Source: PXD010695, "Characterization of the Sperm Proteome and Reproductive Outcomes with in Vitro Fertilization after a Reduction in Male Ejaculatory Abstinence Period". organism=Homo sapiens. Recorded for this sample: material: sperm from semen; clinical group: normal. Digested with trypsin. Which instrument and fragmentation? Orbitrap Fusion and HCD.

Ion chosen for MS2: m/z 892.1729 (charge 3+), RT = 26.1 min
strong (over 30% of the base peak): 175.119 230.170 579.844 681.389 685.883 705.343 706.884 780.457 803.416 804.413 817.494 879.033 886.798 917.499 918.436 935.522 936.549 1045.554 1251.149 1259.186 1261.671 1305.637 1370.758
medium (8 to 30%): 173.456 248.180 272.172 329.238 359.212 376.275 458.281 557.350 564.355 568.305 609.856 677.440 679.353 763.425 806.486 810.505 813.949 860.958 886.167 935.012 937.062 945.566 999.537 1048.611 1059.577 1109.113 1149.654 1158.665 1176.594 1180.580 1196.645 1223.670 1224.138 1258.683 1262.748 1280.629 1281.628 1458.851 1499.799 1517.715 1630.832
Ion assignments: 879.033 is y11²⁺ | 918.436 is b6 | 230.170 is whole tag | 935.522 is y6 | 936.549 is y12²⁺ | 803.416 is b5 | 706.884 is b8²⁺ | 1149.654 is y8 | 886.167 is precursor-H2O³⁺ | 359.212 is b1 | 763.425 is b9²⁺ | 999.537 is b13²⁺ | 1048.611 is y7 | 935.012 is b12²⁺ | 376.275 is y1 | 1262.748 is y9 | 458.281 is b2 | 564.355 is y3 | 806.486 is y5 | 813.949 is b10²⁺ | 1109.113 is y15²⁺ | 557.350 is b3 | 677.440 is y4 | 1059.577 is y14²⁺ | 810.505 is y10²⁺
Peptide: [TMT6plex]-EVVMDDHK[TMT6plex]LTLEELSTK[TMT6plex]
Match probability: 99%
Elemental formula: C109[13C]12H203N24[15N]3O37S | Monoisotopic mass: 2673.4868 Da | Precursor mass error: +3.8 ppm | Bonds covered: 14 of 16 | Neutral mass: 2673.497 Da | Residues the ladder does not order: M4-D5, S15-T16
Another precursor seems to contribute: [TMT6plex]-VC[Carbamidomethyl]SEVLQMEPDNVNALK[TMT6plex]DR/3 at m/z 892.47, with 175.119 is y1 | 705.343 is b4 | 804.413 is b5 | 917.499 is b6 | 945.566 is y6 | 1045.554 is b7 | 1176.594 is b8 | 1305.637 is b9 | 1370.758 is y10 | 1499.799 is y11 | 1517.715 is b11 | 1630.832 is y12